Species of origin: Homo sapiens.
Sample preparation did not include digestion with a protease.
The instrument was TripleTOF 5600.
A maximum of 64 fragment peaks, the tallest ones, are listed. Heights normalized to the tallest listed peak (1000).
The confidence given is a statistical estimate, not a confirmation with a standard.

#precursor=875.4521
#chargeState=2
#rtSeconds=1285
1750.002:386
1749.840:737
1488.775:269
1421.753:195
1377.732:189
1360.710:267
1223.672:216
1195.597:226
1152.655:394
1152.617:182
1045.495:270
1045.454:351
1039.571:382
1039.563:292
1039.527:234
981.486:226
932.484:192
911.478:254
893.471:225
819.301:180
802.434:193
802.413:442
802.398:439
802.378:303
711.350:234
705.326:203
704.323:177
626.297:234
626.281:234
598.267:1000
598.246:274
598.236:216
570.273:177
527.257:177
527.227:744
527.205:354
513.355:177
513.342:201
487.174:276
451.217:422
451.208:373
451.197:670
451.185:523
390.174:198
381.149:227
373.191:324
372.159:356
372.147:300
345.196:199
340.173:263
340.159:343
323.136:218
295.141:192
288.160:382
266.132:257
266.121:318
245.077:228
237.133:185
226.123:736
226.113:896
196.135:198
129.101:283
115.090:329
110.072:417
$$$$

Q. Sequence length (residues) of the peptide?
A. Its length is 15 residues.

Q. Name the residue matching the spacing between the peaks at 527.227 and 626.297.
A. Gap: 99.070 | Match: valine (V) | Residue mass: 99.068

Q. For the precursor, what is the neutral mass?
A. It is 1748.890 Da, since (m/z − 1.00728) × 2 gives that value.

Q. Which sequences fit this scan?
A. [Gln->pyro-Glu]-QNPQFIKATIVHQDQ (confidence 0.99)

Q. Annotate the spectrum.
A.
598.267 → b5
527.227 → y4
451.197 → b4
802.413 → b14^2
110.072 → immonium H
1152.655 → y10
340.159 → NPQ internal
373.191 → PQF internal
372.147 → y3-H2O
1039.563 → y9
1488.775 → b13
1360.710 → b12
911.478 → y8
626.297 → y5
711.350 → b6
245.077 → y2-NH3
381.149 → HQD internal
893.471 → b8-NH3
323.136 → b3
1223.672 → b11
390.174 → y3
295.141 → a3
570.273 → a5

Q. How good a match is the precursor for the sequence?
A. The theoretical m/z is 875.4496, which gives an error of +2.9 ppm.

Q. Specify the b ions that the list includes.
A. b3, b4, b5, b6, b11, b12, b13 and b14.